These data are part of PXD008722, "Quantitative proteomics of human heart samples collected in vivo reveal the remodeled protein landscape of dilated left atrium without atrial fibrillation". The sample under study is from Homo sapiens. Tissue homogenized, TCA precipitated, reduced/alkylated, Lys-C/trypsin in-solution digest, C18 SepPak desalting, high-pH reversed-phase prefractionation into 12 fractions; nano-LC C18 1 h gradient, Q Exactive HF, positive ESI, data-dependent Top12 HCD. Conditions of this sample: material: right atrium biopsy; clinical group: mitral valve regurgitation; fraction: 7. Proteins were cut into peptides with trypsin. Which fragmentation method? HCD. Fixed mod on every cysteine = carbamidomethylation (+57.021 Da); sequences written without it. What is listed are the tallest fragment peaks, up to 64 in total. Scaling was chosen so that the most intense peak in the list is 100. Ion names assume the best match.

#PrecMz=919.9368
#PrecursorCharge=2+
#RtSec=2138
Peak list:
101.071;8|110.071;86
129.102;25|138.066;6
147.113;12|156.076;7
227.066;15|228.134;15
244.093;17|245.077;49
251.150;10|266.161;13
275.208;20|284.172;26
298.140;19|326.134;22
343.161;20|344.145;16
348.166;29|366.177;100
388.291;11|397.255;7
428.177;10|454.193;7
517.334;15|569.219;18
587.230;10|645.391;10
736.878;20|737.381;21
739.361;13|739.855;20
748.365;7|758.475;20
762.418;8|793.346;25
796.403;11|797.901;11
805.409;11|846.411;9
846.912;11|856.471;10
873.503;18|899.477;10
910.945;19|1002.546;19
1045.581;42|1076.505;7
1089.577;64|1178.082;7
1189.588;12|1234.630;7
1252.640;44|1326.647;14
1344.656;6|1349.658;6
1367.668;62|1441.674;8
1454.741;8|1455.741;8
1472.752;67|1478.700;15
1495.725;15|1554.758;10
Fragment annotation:
y1 147.113
y2 275.208
y3 388.291
y4 517.334
y5 645.391
y6 758.475
y7 873.503
y8 1002.546
y9 1089.577
y10 1252.640
y11 1367.668
y12 1495.725
y12(2+) 748.365
y13(2+) 797.901
b2 245.077
b3 344.145
b5 587.230
y1-H2O 129.102
y7-NH3 856.471
y10-H2O 1234.630
y11-H2O 1349.658
y12-NH3 1478.700
y12-H2O(2+) 739.361
y12-NH3(2+) 739.855
y14-H2O(2+) 846.411
b2-H2O 227.066
b3-H2O 326.134
b4-H2O 454.193
b5-H2O 569.219
internal-VQ 228.134
internal-QD 244.093
internal-DVQ 343.161
immonium Q 101.071
y14-H2O(2+) isotope 846.912
Hits:
1. EDVQDYSEDLQEIKK (very strong)
Mods: none | Calculated monoisotopic mass: 1837.8582 Da | Error: +0.5 ppm | Explained intensity: 50% | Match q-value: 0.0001 | From protein: Mitochondrial proton/calcium exchanger protein (LETM1, O95202) | Position in protein: 574-588 | Organism: Homo sapiens | Residues whose order the peaks leave open: E1-D2